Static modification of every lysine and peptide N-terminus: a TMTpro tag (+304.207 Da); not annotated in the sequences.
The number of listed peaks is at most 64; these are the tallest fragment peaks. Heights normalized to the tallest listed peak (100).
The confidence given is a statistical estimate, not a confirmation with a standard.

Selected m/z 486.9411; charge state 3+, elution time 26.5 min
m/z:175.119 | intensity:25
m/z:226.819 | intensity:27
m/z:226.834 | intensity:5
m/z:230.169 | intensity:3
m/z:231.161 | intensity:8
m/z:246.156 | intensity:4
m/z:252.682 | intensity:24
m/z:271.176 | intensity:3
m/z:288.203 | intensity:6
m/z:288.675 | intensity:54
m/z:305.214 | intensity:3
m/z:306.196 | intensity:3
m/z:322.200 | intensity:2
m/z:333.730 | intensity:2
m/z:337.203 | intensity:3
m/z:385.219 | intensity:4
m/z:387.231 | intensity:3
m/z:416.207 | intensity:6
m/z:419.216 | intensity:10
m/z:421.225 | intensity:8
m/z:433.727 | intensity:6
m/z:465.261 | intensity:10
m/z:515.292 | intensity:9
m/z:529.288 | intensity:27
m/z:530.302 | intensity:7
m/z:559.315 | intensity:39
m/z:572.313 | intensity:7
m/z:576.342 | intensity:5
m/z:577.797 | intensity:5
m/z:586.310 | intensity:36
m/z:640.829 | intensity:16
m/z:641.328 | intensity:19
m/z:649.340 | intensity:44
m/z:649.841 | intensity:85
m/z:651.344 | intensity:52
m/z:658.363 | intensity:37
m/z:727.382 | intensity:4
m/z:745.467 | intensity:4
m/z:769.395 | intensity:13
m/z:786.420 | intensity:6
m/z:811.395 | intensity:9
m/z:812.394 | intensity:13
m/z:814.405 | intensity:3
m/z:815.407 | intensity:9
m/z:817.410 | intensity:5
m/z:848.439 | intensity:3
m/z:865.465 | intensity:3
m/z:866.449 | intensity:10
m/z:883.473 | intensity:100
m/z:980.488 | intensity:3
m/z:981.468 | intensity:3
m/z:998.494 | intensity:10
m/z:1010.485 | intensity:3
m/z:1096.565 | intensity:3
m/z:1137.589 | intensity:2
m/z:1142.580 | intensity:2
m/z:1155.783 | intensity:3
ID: RDPQGAQNLR
How sure: confident
Mods: only the fixed ones | Monoisotopic mass: 1457.8024 Da | Intensity explained: 53% | Protein's organism: Bdellovibrio bacteriovorus | Neutral mass: 1457.801 Da
Annotated peaks: 175.119 y1; 231.161 b1++; 271.176 y2-NH3; 288.203 y2; 288.675 b2++; 305.214 cleaved tag; 337.203 b3++; 385.219 y3-NH3; 421.225 b5-NH3++; 433.727 y8-NH3++; 465.261 b6++; 529.288 b7++; 530.302 y4; 559.315 b2-NH3; 576.342 b2; 577.797 b8-NH3++; 586.310 b8++; 658.363 y6; 769.395 y7-NH3; 786.420 y7; 866.449 y8-NH3; 883.473 y8; 980.488 y9-H2O; 981.468 y9-NH3; 998.494 y9

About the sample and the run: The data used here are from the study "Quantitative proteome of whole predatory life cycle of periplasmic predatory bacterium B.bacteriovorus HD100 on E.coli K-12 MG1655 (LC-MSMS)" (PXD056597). Biological source: Bdellovibrio bacteriovorus HD100. Sample details: strain: HD100 and K-12 MG1655; material: cell pellet; genotype: wild type; medium: Ca/HEPES buffer. Proteolysis was carried out with trypsin. Acquisition instrument: Orbitrap Fusion Lumos.